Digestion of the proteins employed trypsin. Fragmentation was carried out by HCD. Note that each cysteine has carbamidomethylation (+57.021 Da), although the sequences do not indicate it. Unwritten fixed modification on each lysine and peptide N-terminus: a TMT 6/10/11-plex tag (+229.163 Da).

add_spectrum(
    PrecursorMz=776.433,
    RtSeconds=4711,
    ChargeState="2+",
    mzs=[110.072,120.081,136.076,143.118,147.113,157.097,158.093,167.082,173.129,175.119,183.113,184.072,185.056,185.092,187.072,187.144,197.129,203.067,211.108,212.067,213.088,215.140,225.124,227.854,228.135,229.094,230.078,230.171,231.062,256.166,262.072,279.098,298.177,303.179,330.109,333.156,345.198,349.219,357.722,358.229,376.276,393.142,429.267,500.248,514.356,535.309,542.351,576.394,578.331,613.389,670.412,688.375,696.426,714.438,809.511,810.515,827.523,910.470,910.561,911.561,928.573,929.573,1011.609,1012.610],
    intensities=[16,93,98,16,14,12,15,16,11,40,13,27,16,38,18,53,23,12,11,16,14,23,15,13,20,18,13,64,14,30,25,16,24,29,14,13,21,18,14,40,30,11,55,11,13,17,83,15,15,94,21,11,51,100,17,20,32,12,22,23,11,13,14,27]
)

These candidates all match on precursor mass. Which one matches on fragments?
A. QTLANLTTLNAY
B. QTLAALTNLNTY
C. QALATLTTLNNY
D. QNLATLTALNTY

C
Matched fragment ions of the b and y series: 1 for A, 4 for B, 7 for C and 1 for D.

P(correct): 99%
Fragment matches: 358.229 = b1, 429.267 = b2, 542.351 = b3, 613.389 = b4, 714.438 = b5, 827.523 = b6, 928.573 = b7, 279.098 = y2-NH3, 393.142 = y3-NH3, 696.426 = b5-H2O, 809.511 = b6-H2O, 910.561 = b7-H2O, 1011.609 = b8-H2O, 514.356 = a3, 256.166 = int(ALA), 136.076 = Imm-Y, 230.171 = whole tag, 911.561 = b7-H2O+i, 929.573 = b7+i